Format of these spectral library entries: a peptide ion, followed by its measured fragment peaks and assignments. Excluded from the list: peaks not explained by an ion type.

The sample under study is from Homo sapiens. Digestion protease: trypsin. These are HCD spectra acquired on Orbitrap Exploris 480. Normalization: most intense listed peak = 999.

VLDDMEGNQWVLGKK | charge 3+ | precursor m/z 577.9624
129.102 634 y(1)-H2O
130.085 256 y(1)-NH3
147.113 376 y(1)
159.092 999 W immonium
185.165 811 a(2)
213.160 213 b(2)
332.230 220 y(3)
445.315 314 y(4)
544.381 193 y(5)
730.468 133 y(6)
760.357 163 y(13)(2+)
1029.585 404 y(9)
1158.625 205 y(10)
ID confidence: 99%

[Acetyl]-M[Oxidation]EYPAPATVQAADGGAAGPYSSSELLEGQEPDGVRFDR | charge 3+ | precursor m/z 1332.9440
136.076 82 Y immonium
141.102 59 int PA-CO
169.097 100 int PA
175.119 232 y(1)
190.053 999 b(1)
252.134 63 int PAT-H2O
255.098 157 b(2)-CH4SO
265.118 135 int EY-CO
270.145 72 int PAT
293.113 41 int EY
319.096 789 b(2)
332.159 36 int YPA
337.187 75 int PAPA
369.211 41 int PATV
375.206 76 y(6)(2+)
454.164 179 a(3)
481.245 80 y(8)(2+)
482.159 279 b(3)
497.272 46 int PATVQ
568.310 40 int PATVQA
575.295 43 y(4)-H2O
579.213 93 b(4)
638.305 88 y(11)(2+)
702.830 51 y(12)(2+)
731.393 86 y(6)-H2O
749.405 205 y(6)
815.917 37 y(14)(2+)
961.480 73 y(8)
1169.551 141 y(21)(2+)
1172.561 35 y(35)(3+)
1205.074 85 y(22)(2+)
1240.581 44 y(23)(2+)
1275.608 56 y(11)
1297.618 497 y(25)(2+)
1355.128 150 y(26)(2+)
1390.653 151 y(27)(2+)
1426.171 175 y(28)(2+)
1481.196 43 y(29)-H2O(2+)
1481.686 142 y(29)-NH3(2+)
1490.195 180 y(29)(2+)
1539.728 103 y(30)(2+)
1590.243 106 y(31)(2+)
1674.292 416 y(33)(2+)
1709.809 62 y(34)(2+)
1749.324 46 y(35)-H2O(2+)
1758.331 486 y(35)(2+)
ID confidence: 99%

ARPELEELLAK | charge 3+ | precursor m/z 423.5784
129.102 222 y(1)-H2O
130.086 155 y(1)-NH3
147.113 314 y(1)
199.108 85 int PE-CO
199.180 65 int LL-CO
200.139 72 y(2)-H2O
201.124 27 y(2)-NH3
211.119 298 b(2)-NH3
215.139 94 int EL-CO
218.150 444 y(2)
222.663 20 y(4)(2+)
225.124 30 int EL-H2O
227.103 97 int PE
227.175 54 int LL
228.146 250 b(2)
241.082 50 int EE-H2O
243.134 136 int EL
259.092 88 int EE
284.167 30 b(5)(2+)
325.197 52 b(3)
331.234 247 y(3)
340.188 25 int PEL
348.687 25 b(6)(2+)
354.165 74 int ELE-H2O
356.218 52 int ELL
372.174 76 int ELE
426.245 182 a(4)
444.318 161 y(4)
454.240 999 b(4)
539.330 162 a(5)
549.310 64 b(5)-H2O
555.348 65 y(5)-H2O
567.324 371 b(5)
573.360 215 y(5)
668.374 64 a(6)
684.390 111 y(6)-H2O
696.366 191 b(6)
702.401 131 y(6)
797.410 49 a(7)
807.401 24 b(7)-H2O
825.409 125 b(7)
938.493 19 b(8)
ID confidence: 99%

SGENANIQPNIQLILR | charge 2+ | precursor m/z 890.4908
175.119 328 y(1)
186.088 75 int NA
200.139 47 int NI-CO
214.156 123 int IQ-CO
216.098 78 int EN-CO
226.119 53 int QP
228.134 48 int NI
242.150 66 int IQ
244.093 53 int EN
256.093 69 b(3)-H2O
274.104 77 b(3)
288.203 65 y(2)
442.159 67 b(5)-NH3
459.182 106 b(5)
514.374 50 y(4)
556.200 158 b(6)-NH3
642.430 62 y(5)
669.285 74 b(7)-NH3
686.308 94 b(7)
966.611 999 y(8)
1077.645 105 y(9)-NH3
1094.671 532 y(9)
1207.763 222 y(10)
1321.801 187 y(11)
1392.829 61 y(12)
ID confidence: 99%